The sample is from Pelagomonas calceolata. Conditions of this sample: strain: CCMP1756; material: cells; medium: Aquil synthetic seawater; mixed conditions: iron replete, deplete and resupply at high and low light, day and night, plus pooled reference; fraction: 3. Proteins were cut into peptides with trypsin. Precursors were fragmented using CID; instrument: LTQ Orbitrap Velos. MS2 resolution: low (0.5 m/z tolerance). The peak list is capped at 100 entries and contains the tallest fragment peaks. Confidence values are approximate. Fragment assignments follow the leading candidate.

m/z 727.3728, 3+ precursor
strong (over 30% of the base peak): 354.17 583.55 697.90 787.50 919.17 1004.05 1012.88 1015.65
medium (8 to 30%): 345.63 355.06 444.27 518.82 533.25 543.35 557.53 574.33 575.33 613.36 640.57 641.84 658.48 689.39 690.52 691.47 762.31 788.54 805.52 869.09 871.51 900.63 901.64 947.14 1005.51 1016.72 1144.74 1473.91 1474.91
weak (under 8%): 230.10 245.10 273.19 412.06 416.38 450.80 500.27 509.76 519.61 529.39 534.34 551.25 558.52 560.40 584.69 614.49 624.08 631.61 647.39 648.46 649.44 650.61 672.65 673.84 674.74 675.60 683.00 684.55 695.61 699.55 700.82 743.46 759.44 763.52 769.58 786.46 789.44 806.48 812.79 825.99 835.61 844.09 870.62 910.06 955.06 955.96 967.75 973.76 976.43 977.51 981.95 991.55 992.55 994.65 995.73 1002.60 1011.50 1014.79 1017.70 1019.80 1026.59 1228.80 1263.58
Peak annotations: 273.19 = y(2)-NH3 | 354.17 = y(5) 2+ | 416.38 = a(2) | 444.27 = b(2) | 518.82 = y(8) 2+ | 529.39 = a(3) | 543.35 = y(4)-NH3 | 557.53 = b(3) | 558.52 = b(3) isotope | 560.40 = y(4) | 583.55 = y(9) 2+ | 658.48 = b(4) | 689.39 = y(5)-H2O | 762.31 = y(12) 2+ | 769.58 = b(5)-H2O | 787.50 = b(5) | 788.54 = b(5) isotope | 805.52 = y(6)-NH3 | 806.48 = y(6)-NH3 isotope | 869.09 = y(14) 2+ | 900.63 = b(6) | 901.64 = b(6) isotope | 1015.65 = b(7) | 1016.72 = b(7) isotope | 1144.74 = b(8) | 1473.91 = b(11) | 1474.91 = b(11) isotope
Best hit: [TMT6plex]-DVLTEIDETLDFNRDR [firm, 99%]
Chemical formula: C90[13C]4H151N24[15N]O34; Error: +0.3 ppm; Matched intensity: 41%; Protein match: Intraflagellar transport protein 80 homolog (PCAL00307_LOCUS12788, A0A7S4E941); Protein's organism: Pelagomonas calceolata; Order not fixed by the main ion series: D1-V2, T9-D11, N13-R16